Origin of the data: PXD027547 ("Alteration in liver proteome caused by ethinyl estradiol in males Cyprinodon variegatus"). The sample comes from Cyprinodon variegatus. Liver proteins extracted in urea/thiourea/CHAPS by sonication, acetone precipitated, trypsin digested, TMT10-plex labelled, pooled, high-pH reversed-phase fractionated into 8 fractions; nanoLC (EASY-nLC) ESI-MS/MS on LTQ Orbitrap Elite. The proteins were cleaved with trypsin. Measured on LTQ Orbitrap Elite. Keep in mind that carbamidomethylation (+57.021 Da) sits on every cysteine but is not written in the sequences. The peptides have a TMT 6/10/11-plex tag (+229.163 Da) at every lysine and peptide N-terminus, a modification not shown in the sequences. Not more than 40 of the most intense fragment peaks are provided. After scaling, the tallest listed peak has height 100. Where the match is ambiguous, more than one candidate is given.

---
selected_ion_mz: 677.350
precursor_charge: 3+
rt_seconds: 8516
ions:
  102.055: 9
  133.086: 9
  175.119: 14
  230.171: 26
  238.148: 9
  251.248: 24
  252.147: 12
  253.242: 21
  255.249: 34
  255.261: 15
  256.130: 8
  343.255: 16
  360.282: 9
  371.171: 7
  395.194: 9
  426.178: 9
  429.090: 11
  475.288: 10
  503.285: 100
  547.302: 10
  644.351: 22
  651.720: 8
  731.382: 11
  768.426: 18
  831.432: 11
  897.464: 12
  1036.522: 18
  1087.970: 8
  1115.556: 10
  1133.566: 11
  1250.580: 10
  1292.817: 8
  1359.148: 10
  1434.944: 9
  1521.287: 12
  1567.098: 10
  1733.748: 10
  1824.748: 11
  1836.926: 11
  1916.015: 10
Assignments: y1 175.119; y4 547.302; y5 644.351; y6 731.382; y9 1036.522; y10 1133.566; b1 343.255; b2 503.285; b5 768.426; b6 897.464; y10-18 1115.556; a2 475.288; int PGT 256.130; int SPW 371.171; int PPAE 395.194; int CPPA 426.178; imm. E 102.055; tag ion 230.171
Sequence: LCPPAEPGTFSPWSVR [almost certain]
Modifications: only the fixed ones
Elemental formula: C90[13C]4H141N22[15N]O25S
Theoretical neutral mass: 2029.0294 Da
Explained intensity: 54%
Cleavages seen: 9 of 15
Organism: Cyprinodon variegatus